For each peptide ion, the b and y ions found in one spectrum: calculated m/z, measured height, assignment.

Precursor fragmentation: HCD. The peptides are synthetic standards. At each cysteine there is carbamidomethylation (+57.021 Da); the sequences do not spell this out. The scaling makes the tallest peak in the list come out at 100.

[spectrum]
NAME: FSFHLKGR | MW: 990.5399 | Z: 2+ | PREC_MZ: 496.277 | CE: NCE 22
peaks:
mz:175.119 ab:6 [y1]
mz:232.140 ab:27 [y2]
mz:235.108 ab:11 [b2]
mz:305.693 ab:63 [y5++]
mz:360.235 ab:35 [y3]
mz:379.227 ab:100 [y6++]
mz:422.743 ab:75 [y7++]
mz:473.319 ab:75 [y4]
mz:519.235 ab:23 [b4]
mz:610.378 ab:52 [y5]
mz:632.319 ab:31 [b5]
mz:757.447 ab:29 [y6]
mz:760.414 ab:8 [b6]

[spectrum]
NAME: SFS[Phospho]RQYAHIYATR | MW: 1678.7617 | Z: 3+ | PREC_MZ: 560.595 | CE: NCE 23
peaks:
mz:347.204 ab:9 [y3]
mz:380.709 ab:39 [y6++]
mz:416.227 ab:10 [y7++]
mz:497.759 ab:20 [y8++]
mz:510.267 ab:100 [y4]
mz:529.216 ab:83 [b8++]
mz:585.758 ab:45 [b9++]
mz:623.351 ab:82 [y5]
mz:639.839 ab:9 [y10++]
mz:723.338 ab:13 [y11++]
mz:753.332 ab:9 [b12++]
mz:760.410 ab:14 [y6]
mz:920.366 ab:17 [b7]

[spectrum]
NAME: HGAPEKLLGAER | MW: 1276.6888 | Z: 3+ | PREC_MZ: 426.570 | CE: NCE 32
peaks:
mz:175.119 ab:18 [y1]
mz:195.088 ab:20 [b2]
mz:266.125 ab:37 [b3]
mz:273.156 ab:2 [y5++]
mz:304.162 ab:2 [y2]
mz:310.661 ab:2 [b6++]
mz:363.178 ab:3 [b4]
mz:367.203 ab:23 [b7++]
mz:375.199 ab:6 [y3]
mz:393.745 ab:3 [y7++]
mz:423.745 ab:4 [b8++]
mz:432.220 ab:89 [y4]
mz:492.220 ab:34 [b5]
mz:506.793 ab:7 [y9++]
mz:545.304 ab:100 [y5]
mz:570.822 ab:2 [y11++]
mz:620.315 ab:15 [b6]
mz:658.388 ab:35 [y6]
mz:733.399 ab:2 [b7]
mz:786.483 ab:5 [y7]
mz:915.526 ab:2 [y8]

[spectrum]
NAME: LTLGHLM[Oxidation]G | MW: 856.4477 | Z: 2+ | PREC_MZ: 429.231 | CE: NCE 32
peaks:
mz:215.139 ab:49 [b2]
mz:223.075 ab:13 [y2]
mz:322.165 ab:4 [y6++]
mz:336.159 ab:35 [y3]
mz:473.218 ab:45 [y4]
mz:522.303 ab:44 [b5]
mz:530.239 ab:68 [y5]
mz:635.388 ab:2 [b6]
mz:643.323 ab:100 [y6]
mz:744.371 ab:69 [y7]

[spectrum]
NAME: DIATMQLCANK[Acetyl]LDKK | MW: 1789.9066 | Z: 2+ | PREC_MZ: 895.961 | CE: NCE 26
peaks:
mz:147.113 ab:3 [y1]
mz:229.118 ab:26 [b2]
mz:275.208 ab:30 [y2]
mz:300.155 ab:21 [b3]
mz:390.235 ab:17 [y3]
mz:401.203 ab:32 [b4]
mz:503.319 ab:12 [y4]
mz:630.342 ab:12 [y10++]
mz:660.302 ab:17 [b6]
mz:673.424 ab:7 [y5]
mz:695.863 ab:32 [y11++]
mz:746.387 ab:68 [y12++]
mz:773.386 ab:26 [b7]
mz:781.905 ab:100 [y13++]
mz:787.467 ab:18 [y6]
mz:838.447 ab:19 [y14++]
mz:858.504 ab:23 [y7]
mz:1004.454 ab:5 [b9]
mz:1018.535 ab:74 [y8]
mz:1131.619 ab:72 [y9]
mz:1259.678 ab:62 [y10]
mz:1288.602 ab:16 [b11]
mz:1390.718 ab:31 [y11]
mz:1491.766 ab:16 [y12]
mz:1516.713 ab:7 [b13]
mz:1562.803 ab:6 [y13]

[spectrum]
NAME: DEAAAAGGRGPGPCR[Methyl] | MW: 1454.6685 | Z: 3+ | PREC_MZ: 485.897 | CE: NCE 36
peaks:
mz:189.135 ab:12 [y1]
mz:245.077 ab:82 [b2]
mz:300.650 ab:2 [y5++]
mz:316.114 ab:33 [b3]
mz:329.160 ab:2 [y6++]
mz:387.151 ab:7 [b4]
mz:435.722 ab:4 [y8++]
mz:446.218 ab:3 [y3]
mz:464.233 ab:40 [y9++]
mz:499.751 ab:62 [y10++]
mz:503.239 ab:3 [y4]
mz:535.270 ab:91 [y11++]
mz:570.788 ab:89 [y12++]
mz:600.292 ab:11 [y5]
mz:606.307 ab:100 [y13++]
mz:657.314 ab:21 [y6]
mz:670.828 ab:1 [y14++]

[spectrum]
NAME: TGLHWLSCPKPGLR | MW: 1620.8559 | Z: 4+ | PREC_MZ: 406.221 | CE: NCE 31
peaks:
mz:159.076 ab:4 [b2]
mz:175.119 ab:10 [y1]
mz:221.642 ab:9 [y4++]
mz:334.216 ab:7 [y6++]
mz:345.224 ab:5 [y3]
mz:409.219 ab:4 [b4]
mz:414.231 ab:9 [y7++]
mz:442.277 ab:100 [y4]
mz:450.908 ab:44 [y11+++]
mz:457.747 ab:19 [y8++]
mz:488.603 ab:3 [y12+++]
mz:507.610 ab:19 [y13+++]
mz:514.289 ab:27 [y9++]
mz:570.372 ab:5 [y5]
mz:595.299 ab:2 [b5]
mz:607.329 ab:42 [y10++]
mz:667.425 ab:38 [y6]
mz:675.859 ab:7 [y11++]
mz:827.456 ab:4 [y7]
mz:914.488 ab:15 [y8]
mz:1027.572 ab:4 [y9]

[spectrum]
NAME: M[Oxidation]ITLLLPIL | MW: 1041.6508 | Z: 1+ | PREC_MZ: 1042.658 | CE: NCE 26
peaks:
mz:245.186 ab:1 [y2]
mz:261.127 ab:10 [b2]
mz:342.239 ab:19 [y3]
mz:362.174 ab:8 [b3]
mz:455.323 ab:23 [y4]
mz:475.258 ab:36 [b4]
mz:588.343 ab:100 [b5]
mz:701.427 ab:57 [b6]
mz:798.479 ab:7 [b7]
mz:911.563 ab:10 [b8]

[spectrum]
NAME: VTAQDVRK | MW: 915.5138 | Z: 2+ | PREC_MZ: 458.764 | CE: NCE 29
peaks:
mz:147.113 ab:21 [y1]
mz:201.123 ab:38 [b2]
mz:272.160 ab:2 [b3]
mz:303.214 ab:2 [y2]
mz:323.188 ab:7 [y5++]
mz:358.706 ab:48 [y6++]
mz:400.219 ab:8 [b4]
mz:402.282 ab:30 [y3]
mz:409.230 ab:81 [y7++]
mz:517.309 ab:22 [y4]
mz:645.368 ab:39 [y5]
mz:716.405 ab:100 [y6]
mz:770.416 ab:6 [b7]
mz:817.453 ab:37 [y7]

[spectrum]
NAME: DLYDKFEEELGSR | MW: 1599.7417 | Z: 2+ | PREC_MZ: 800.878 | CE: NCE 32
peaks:
mz:175.119 ab:6 [y1]
mz:229.118 ab:35 [b2]
mz:262.151 ab:3 [y2]
mz:319.172 ab:12 [y3]
mz:392.182 ab:8 [b3]
mz:432.257 ab:17 [y4]
mz:507.209 ab:7 [b4]
mz:547.777 ab:29 [y9++]
mz:561.299 ab:17 [y5]
mz:605.291 ab:18 [y10++]
mz:635.304 ab:2 [b5]
mz:686.823 ab:32 [y11++]
mz:690.342 ab:25 [y6]
mz:743.365 ab:13 [y12++]
mz:782.372 ab:9 [b6]
mz:819.384 ab:54 [y7]
mz:911.415 ab:3 [b7]
mz:966.453 ab:100 [y8]
mz:1040.457 ab:1 [b8]
mz:1094.548 ab:27 [y9]
mz:1169.500 ab:2 [b9]
mz:1209.575 ab:36 [y10]
mz:1372.638 ab:12 [y11]